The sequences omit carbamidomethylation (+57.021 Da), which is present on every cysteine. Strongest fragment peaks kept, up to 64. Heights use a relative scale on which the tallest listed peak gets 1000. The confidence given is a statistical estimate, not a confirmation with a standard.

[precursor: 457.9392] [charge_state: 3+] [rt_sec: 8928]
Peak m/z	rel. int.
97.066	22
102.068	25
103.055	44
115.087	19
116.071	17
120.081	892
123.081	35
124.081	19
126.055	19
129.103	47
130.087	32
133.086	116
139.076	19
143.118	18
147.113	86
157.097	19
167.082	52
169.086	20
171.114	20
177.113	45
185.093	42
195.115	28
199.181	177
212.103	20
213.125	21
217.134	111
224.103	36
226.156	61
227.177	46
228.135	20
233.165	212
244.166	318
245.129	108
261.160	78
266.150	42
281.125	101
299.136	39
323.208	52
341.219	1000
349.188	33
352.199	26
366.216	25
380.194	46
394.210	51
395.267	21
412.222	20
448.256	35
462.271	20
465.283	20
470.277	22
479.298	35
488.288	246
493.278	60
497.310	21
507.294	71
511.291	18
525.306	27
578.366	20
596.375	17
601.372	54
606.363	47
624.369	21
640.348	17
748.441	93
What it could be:
1) LLGGPSVFIFPPK - 35%
2) LLGGPSVFLFPPK - 30%
3) ILGGPSVFIFPPK - 30%
Observed mass: 1370.796 Da
Assigned peaks under the best match:
* 147.113 = y1
* 244.166 = y2
* 171.114 = y3++
* 488.288 = y4
* 601.372 = y5
* 748.441 = y6
* 227.177 = b2
* 341.219 = b4
* 525.306 = b6
* 624.369 = b7
* 129.103 = y1-H2O
* 130.087 = y1-NH3
* 226.156 = y2-H2O
* 470.277 = y4-H2O
* 323.208 = b4-H2O
* 507.294 = b6-H2O
* 606.363 = b7-H2O
* 199.181 = a2
* 497.310 = a6
* 596.375 = a7
* 157.097 = internal-PS-CO
* 167.082 = internal-PS-H2O
* 185.093 = internal-PS
* 195.115 = internal-PP
* 212.103 = internal-GGP
* 217.134 = internal-FP-CO
* 228.135 = internal-LGG
* 233.165 = internal-FI-CO
* 245.129 = internal-FP
* 261.160 = internal-FI
* 299.136 = internal-GGPS
* 120.081 = imm F

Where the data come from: Digest: trypsin. Peptides were fragmented with HCD and the spectra were recorded on Q Exactive HF.